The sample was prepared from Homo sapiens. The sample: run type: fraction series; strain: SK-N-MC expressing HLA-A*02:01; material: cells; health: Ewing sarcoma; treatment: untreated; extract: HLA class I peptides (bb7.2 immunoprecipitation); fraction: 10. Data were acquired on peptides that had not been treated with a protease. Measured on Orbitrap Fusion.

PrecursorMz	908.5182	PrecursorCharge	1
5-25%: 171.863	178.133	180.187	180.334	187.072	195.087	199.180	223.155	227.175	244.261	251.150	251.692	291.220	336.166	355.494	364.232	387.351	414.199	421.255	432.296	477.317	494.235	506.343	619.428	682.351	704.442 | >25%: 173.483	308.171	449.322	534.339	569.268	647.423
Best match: LLLHGLGEG
ID confidence: secure, 99%
Chemical formula: C41H69N11O12
Matched intensity: 75%
Cleavages seen: 6 of 8
Protein's organism: Homo sapiens
Observed mass: 907.511 Da
Peak identities: 187.072 [y(2)-H2O], 195.087 [HG internal], 199.180 [a(2)], 223.155 [LH-CO internal], 227.175 [b(2)], 251.150 [LH internal], 308.171 [LHG internal], 364.232 [LLH internal], 414.199 [y(5)-H2O], 421.255 [LLHG internal], 449.322 [a(4)], 477.317 [b(4)], 506.343 [a(5)], 534.339 [b(5)], 569.268 [y(6)], 619.428 [a(6)], 647.423 [b(6)], 682.351 [y(7)], 704.442 [b(7)]